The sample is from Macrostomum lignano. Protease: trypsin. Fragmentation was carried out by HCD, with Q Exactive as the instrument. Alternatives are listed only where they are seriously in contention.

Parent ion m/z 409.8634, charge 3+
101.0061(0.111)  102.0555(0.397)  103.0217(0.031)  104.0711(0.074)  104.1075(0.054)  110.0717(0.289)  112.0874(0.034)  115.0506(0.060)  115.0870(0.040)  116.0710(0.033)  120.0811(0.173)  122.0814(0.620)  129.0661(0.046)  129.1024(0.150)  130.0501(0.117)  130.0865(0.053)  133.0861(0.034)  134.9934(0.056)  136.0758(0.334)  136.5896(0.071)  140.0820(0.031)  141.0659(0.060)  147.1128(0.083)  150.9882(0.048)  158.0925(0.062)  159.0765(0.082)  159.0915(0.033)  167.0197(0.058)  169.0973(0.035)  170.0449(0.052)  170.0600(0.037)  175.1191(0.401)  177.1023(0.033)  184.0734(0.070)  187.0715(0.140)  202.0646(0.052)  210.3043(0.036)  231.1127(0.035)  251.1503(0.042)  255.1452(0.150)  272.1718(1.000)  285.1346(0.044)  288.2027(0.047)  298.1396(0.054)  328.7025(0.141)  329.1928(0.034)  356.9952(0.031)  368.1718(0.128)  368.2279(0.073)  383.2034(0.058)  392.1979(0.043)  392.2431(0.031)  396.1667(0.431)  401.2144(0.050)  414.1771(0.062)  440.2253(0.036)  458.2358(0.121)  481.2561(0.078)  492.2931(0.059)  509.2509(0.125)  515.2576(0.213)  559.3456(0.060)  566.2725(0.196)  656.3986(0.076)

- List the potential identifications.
  1. EFHLGEGGEPR (prob. 0.99)

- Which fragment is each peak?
  a1 = 102.06, immonium H = 110.07, immonium R-NH3 = 112.09, internal GG = 115.05, immonium F = 120.08, y2++ = 136.59, y1-NH3 = 158.09, internal GE-CO = 159.08, y1 = 175.12, internal GE = 187.07, internal HL = 251.15, y2-NH3 = 255.15, y2 = 272.17, internal FH = 285.13, y3-H2O = 383.20, b3-H2O = 396.17, y3 = 401.21, b3 = 414.18, y4-H2O = 440.23, y4 = 458.24, b4-H2O = 509.25, y5 = 515.26, b5-H2O = 566.27

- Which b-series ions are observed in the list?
  b3.

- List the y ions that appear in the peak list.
  y1, y2, y3, y4 and y5.

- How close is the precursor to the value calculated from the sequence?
  The calculated value is m/z 409.8633, and the resulting error is +0.3 ppm.

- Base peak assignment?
  The ion observed at m/z 272.1718 is y2. It represents the last 2 residues (PR), charge 1+.